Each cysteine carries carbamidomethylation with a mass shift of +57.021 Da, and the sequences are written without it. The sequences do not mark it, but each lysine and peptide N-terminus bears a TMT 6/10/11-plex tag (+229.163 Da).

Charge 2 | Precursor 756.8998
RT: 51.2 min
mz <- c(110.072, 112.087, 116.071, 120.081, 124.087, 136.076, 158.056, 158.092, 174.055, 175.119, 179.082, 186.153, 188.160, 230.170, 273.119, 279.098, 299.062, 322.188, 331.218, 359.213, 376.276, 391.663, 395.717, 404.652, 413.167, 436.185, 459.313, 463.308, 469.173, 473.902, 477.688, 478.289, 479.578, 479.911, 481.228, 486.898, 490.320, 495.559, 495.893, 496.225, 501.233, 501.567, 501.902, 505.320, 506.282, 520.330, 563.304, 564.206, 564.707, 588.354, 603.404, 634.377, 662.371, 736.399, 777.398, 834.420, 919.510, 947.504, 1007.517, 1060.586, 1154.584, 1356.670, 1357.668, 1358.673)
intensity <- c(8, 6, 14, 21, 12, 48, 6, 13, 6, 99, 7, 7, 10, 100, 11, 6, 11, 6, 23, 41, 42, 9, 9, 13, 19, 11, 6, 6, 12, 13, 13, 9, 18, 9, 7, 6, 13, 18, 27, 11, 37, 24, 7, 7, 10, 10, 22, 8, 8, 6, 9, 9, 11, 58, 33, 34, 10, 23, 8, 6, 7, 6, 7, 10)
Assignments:
y1 +R: 175.119
y6: 736.399
y9 +GVN(deam): 1007.517
y10 +F: 1154.584
b1 +E: 359.213
b2 +F: 506.282
b3 +G: 563.304
b4 +V: 662.371
b5 +N(deam): 777.398
b6 +G: 834.420
b7 +L: 947.504
b8 +I: 1060.586
y1-NH3: 158.092
y2-NH3: 273.119
y3-NH3: 436.185
a1: 331.218
a2: 478.289
a4: 634.377
a7: 919.510
int. YD: 279.098
immonium R-NH3: 112.087
immonium F: 120.081
immonium Y: 136.076
cleaved tag: 230.170
Leading candidate: EFGVN(deam)GLIYDR
Confidence in the match: 99%
Alternative assignments: -
Mods: deamidation on N5
Formula: C66[13C]4H106N15[15N]O21
Calculated monoisotopic mass: 1511.7823 Da
Error: +1.8 ppm
Intensity explained: 56%
Bonds covered: 9 of 10
Protein match: Glycerophosphocholine phosphodiesterase GPCPD1 (Gpcpd1, Q8C0L9)
Residues: 603-613
Organism: Mus musculus
Measured neutral mass: 1511.785 Da
Residues the ladder does not order: Y9-D10

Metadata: Sample from Mus musculus. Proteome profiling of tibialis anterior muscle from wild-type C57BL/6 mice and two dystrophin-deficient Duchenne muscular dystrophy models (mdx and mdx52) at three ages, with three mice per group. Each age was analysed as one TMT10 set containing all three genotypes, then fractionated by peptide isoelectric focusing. Sample conditions: strain: C57BL/6 background; material: tibialis anterior muscle; health: mixed: healthy and Duchenne muscular dystrophy models; time: 80 weeks of age; multiplexed genotypes: wild type, mdx, mdx52 (3 mice each); fraction: IEF fraction 14. Digestion: trypsin. Recorded with HCD fragmentation (instrument: Q Exactive).